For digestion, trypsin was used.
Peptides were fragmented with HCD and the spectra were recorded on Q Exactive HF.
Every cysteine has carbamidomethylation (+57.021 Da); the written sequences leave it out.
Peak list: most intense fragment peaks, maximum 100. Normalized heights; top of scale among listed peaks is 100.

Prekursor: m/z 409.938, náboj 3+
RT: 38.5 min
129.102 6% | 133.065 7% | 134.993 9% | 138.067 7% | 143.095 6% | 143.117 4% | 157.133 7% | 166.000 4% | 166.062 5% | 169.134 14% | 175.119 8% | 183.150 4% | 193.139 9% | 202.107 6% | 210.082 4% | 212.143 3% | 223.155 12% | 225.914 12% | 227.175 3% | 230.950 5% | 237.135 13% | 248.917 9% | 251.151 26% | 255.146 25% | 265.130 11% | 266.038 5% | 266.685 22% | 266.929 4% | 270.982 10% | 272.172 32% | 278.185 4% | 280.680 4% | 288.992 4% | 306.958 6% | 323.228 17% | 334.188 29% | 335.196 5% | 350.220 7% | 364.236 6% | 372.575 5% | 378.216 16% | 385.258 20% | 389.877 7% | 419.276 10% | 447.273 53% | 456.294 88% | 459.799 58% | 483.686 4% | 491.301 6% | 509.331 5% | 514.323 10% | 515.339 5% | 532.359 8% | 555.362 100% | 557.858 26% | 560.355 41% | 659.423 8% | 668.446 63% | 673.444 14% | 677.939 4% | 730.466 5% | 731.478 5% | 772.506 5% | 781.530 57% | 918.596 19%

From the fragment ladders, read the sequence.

Precursor m/z = 409.938, charge = 3+, neutral mass = 1226.792 Da.

Take water plus a proton (19.018) as the start and read the y series from the C-terminus:
y1 175.119: +156.101 = R
y2 272.172: +97.053 = P
y3 385.258: +113.086 = L/I
y4 456.294: +71.036 = A
y5 555.362: +99.068 = V
y6 668.446: +113.084 = L/I
y7 781.530: +113.084 = L/I
y8 918.596: +137.066 = H
From the final y ion to the full peptide (MH+): 309.20 = a stretch that the mass alone does not identify

b ladder, read from the N-terminal end, beginning with a proton (1.007):
b? 447.273: +446.266 = a stretch that the mass alone does not identify
b? 560.355: +113.082 = L/I
b? 673.444: +113.089 = L/I
b? 772.506: +99.062 = V

These steps get as far as (309.20 Da)HLLVALPR, leaving the gaps open. Each L may be isoleucine.

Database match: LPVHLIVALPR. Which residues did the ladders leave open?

309.20 Da is LPV, whose residues add up to 309.205.
Calculated mass 1226.786 Da; observed 1226.792 Da.

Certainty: high, 99%
Fragment annotation: 175.119: y1, 183.150: a2, 223.155: int(HL-CO), 227.175: int(LI), 237.135: int(VH), 251.151: int(HL), 255.146: y2-NH3, 272.172: y2, 278.185: y5(2+), 280.680: b5(2+), 334.188: int(PVH), 350.220: int(VHL), 364.236: int(HLI), 385.258: y3, 419.276: a4, 447.273: b4, 456.294: y4, 459.799: y8(2+), 509.331: y9(2+), 532.359: a5, 555.362: y5, 557.858: y10(2+), 560.355: b5, 659.423: int(PVHLIV), 668.446: y6, 673.444: b6, 772.506: b7, 781.530: y7, 918.596: y8